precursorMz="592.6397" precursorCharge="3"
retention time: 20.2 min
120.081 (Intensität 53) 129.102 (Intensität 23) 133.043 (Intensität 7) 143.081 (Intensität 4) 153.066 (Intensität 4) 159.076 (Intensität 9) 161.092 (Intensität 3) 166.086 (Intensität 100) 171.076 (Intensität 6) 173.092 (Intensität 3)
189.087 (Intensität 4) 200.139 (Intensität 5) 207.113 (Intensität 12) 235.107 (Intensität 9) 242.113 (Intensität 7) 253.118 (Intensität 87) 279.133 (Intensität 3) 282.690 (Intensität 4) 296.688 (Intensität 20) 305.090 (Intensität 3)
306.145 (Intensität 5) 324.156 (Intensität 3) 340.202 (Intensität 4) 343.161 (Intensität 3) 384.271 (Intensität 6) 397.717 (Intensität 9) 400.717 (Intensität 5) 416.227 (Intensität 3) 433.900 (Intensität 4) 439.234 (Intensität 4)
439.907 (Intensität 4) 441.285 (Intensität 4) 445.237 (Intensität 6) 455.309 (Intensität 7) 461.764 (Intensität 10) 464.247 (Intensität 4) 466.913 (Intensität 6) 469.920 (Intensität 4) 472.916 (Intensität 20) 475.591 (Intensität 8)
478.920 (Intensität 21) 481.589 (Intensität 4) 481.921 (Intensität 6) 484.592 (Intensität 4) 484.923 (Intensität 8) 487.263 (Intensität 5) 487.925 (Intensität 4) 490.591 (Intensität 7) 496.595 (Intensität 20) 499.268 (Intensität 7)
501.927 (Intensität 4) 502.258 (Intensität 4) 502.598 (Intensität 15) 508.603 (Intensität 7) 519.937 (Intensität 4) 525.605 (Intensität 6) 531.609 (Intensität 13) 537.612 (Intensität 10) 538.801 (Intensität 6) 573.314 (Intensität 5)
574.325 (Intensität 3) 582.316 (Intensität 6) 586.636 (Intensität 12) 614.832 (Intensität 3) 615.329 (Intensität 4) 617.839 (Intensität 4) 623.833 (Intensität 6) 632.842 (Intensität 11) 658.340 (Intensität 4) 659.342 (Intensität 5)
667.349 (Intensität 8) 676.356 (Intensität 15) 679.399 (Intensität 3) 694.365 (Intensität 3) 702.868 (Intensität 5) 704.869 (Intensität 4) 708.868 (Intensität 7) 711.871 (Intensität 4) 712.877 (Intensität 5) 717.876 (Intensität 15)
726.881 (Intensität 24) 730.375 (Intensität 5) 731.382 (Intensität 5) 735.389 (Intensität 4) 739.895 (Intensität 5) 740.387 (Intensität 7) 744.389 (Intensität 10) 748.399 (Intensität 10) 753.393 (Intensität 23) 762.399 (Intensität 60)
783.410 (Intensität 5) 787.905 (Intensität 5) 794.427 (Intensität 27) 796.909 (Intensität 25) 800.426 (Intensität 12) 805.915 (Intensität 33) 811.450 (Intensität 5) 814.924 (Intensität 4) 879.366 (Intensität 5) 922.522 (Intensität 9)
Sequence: RKVAHSDKPGSTSTASF (prob. 0.99)
Monoisotopic mass: 1774.8962 Da | Error: +0.6 ppm | Protein match: Vesicle-associated membrane protein-associated protein A (VAPA, Q9P0L0) | Protein positions: 204-220 | Observed mass: 1774.897 Da
Matched peaks: 120.081 (F immonium), 159.076 (int AS), 161.092 (int ST-28), 166.086 (y1), 171.076 (int ST-18), 173.092 (int TA), 189.087 (int ST), 235.107 (y2-18), 242.113 (int PGS), 253.118 (y2), 296.688 (b5(2+)), 306.145 (y3-18), 324.156 (y3), 340.202 (b6(2+)), 343.161 (int PGST), 384.271 (b3), 397.717 (b7(2+)), 455.309 (b4), 461.764 (b8(2+)), 538.801 (b10(2+)), 573.314 (b11-18(2+)), 582.316 (b11(2+)), 586.636 (prec-18(3+)), 623.833 (b12-18(2+)), 632.842 (b12(2+)), 667.349 (b13-18(2+)), 676.356 (b13(2+)), 679.399 (b6), 717.876 (b14-18(2+)), 726.881 (b14(2+)), 753.393 (b15-18(2+)), 762.399 (b15(2+)), 794.427 (b7), 796.909 (b16-18(2+)), 805.915 (b16(2+)), 922.522 (b8)

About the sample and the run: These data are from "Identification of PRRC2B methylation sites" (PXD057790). The sample is from Homo sapiens. Sample details: strain: HEK 293T; extract: chymotrypsin digest. The proteins had been digested by chymotrypsin. Mass spectrometer: Q Exactive. Fragmentation method: HCD.